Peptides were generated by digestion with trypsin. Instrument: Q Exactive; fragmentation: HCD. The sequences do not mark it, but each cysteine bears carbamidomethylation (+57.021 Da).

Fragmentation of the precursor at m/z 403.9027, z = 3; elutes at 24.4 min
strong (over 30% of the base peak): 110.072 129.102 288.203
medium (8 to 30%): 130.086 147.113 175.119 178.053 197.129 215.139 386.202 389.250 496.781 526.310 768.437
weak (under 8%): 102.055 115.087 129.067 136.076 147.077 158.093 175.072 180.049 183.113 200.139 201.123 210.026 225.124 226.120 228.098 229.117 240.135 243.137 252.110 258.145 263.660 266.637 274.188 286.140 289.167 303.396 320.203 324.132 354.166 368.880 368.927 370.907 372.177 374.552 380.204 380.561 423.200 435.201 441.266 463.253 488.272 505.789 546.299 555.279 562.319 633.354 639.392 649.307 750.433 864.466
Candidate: AKEIELHNKK (confidence 99%)
Mods: none
Chemical formula: C53H92N16O16
Intensity explained: 48%
Backbone bonds with an ion: 7 of 9
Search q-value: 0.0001
Measured neutral mass: 1208.686 Da
Order not shown by the fragments: A1-K2, N8-K9
Interpreted peaks:
- 129.102: y1-H2O+
- 110.072: imm(H)
- 147.113: y1+
- 496.781: y8-H2O++
- 768.437: y6+
- 526.310: y4+
- 389.250: y3+
- 130.086: y1-NH3+
- 200.139: b2+
- 102.055: imm(E)
- 639.392: y5+
- 505.789: y8++
- 380.204: int HNK
- 320.203: y5++
- 750.433: y6-H2O+
- 263.660: y4++
- 441.266: y7++
- 183.113: b2-NH3+
- 354.166: int EIE-H2O
- 372.177: int EIE